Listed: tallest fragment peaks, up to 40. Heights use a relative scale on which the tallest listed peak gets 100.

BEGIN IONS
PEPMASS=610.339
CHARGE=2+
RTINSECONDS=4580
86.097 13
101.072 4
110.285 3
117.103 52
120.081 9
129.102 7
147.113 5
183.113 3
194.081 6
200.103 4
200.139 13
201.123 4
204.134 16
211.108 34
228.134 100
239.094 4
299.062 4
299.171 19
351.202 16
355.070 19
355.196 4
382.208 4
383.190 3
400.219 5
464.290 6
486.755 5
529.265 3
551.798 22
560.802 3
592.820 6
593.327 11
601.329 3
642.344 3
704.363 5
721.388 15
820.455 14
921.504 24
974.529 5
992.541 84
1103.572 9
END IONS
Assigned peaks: {"86.097": "Imm-L/I", "101.072": "Imm-Q", "120.081": "Imm-F", "129.102": "y1-H2O", "147.113": "y1", "183.113": "internal TV-H2O", "200.103": "internal QA", "200.139": "a2", "201.123": "internal TV", "204.134": "y2", "211.108": "b2-NH3", "228.134": "b2", "299.171": "b3", "351.202": "y3", "382.208": "b4-H2O", "383.190": "b4-NH3", "400.219": "b4", "464.290": "y4", "551.798": "y10-H2O²⁺", "560.802": "y10²⁺", "593.327": "y5", "601.329": "precursor-H2O²⁺", "704.363": "y6-NH3", "721.388": "y6", "820.455": "y7", "921.504": "y8", "974.529": "y9-H2O", "992.541": "y9", "1103.572": "y10-NH3"}
Sequence: VQATVQELFGK
Est. probability: 99%
Matched intensity: 81%; Species: Pristionchus pacificus; Residues the ladder does not order: none

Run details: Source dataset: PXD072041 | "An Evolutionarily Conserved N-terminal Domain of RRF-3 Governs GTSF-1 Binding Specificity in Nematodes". Species in the dataset: Caenorhabditis briggsae and Pristionchus pacificus. The sample: material: whole animals (gravid adults); genotype: wild type; treatment: IgG control (rabbit IgG); time: adult; extract: immunoprecipitation. Digest: trypsin. Spectra from Q Exactive Plus, fragmentation method HCD.